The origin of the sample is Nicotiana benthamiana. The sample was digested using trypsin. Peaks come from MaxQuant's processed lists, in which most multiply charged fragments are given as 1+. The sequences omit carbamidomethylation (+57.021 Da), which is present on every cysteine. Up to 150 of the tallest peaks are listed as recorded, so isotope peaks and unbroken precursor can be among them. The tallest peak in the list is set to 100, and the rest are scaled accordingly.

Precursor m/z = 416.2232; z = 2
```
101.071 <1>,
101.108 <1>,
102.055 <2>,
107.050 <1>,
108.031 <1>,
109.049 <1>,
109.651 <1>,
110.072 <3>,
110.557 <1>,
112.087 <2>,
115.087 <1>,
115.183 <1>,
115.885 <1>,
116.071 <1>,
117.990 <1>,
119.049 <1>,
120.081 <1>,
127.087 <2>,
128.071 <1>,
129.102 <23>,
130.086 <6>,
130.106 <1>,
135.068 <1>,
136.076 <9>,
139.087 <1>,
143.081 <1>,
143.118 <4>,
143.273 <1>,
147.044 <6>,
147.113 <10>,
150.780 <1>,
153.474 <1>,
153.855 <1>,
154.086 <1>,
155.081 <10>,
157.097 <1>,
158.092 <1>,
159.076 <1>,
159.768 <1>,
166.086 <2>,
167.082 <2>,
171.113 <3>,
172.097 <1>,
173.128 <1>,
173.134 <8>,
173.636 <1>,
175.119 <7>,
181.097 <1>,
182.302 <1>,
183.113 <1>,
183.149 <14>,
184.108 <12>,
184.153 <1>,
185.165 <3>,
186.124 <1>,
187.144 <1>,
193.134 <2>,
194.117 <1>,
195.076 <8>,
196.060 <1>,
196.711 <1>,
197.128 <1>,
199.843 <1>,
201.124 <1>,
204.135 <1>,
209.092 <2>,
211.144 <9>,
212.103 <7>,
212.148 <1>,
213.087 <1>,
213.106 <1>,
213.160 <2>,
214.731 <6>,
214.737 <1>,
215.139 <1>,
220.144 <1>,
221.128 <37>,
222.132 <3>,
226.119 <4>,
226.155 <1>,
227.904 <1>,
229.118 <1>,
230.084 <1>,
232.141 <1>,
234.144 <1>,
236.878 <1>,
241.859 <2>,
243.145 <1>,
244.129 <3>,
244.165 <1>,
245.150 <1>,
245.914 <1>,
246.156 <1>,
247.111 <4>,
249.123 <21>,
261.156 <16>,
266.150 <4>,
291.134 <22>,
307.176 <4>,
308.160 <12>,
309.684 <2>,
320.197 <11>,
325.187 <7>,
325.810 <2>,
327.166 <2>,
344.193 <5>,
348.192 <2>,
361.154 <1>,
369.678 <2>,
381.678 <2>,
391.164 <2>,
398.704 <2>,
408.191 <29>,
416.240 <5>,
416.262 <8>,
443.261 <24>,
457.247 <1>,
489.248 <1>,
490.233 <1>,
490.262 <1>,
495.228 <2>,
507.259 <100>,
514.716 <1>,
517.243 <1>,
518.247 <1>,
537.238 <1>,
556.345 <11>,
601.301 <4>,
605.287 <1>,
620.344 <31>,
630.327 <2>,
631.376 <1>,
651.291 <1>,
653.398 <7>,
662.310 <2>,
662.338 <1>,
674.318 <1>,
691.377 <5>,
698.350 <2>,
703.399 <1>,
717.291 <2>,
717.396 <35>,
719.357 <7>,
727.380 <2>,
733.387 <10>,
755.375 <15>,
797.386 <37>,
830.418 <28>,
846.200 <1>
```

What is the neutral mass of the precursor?
It is 830.432 Da, since (m/z − 1.00728) × 2 gives that value.

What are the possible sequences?
NPLVM[+15.9949]NK
Reliability: secure, 99%

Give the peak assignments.
y1 (147.113), y2 (261.156), y3 (408.191), y4 (507.259), y5 (620.344), y6 (717.396), b2 (212.103), b3 (325.187), y1-H2O (129.102), y1-NH3 (130.086), y2-H2O (243.145), y2-NH3 (244.129), y3-CH4SO (344.193), y3-NH3 (391.164), y4-CH4SO (443.261), y4-H2O (489.248), y4-NH3 (490.233), y5-CH4SO (556.345), y6-CH4SO (653.398), b2-NH3 (195.076), b3-H2O (307.176), b3-NH3 (308.160), a2 (184.108), internal PL-CO (183.149), internal LV-CO (185.165), internal PL (211.144), internal LV (213.160), internal VM[+15.9949] (247.111), internal VM[+15.9949]N (361.154), internal PLVM[+15.9949] (457.247), imm(K) (101.108), y1-H2O iso1 (130.106), internal PL-CO iso1 (184.153), internal PL iso1 (212.148), b2 iso1 (213.106)

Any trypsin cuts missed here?
Zero missed sites.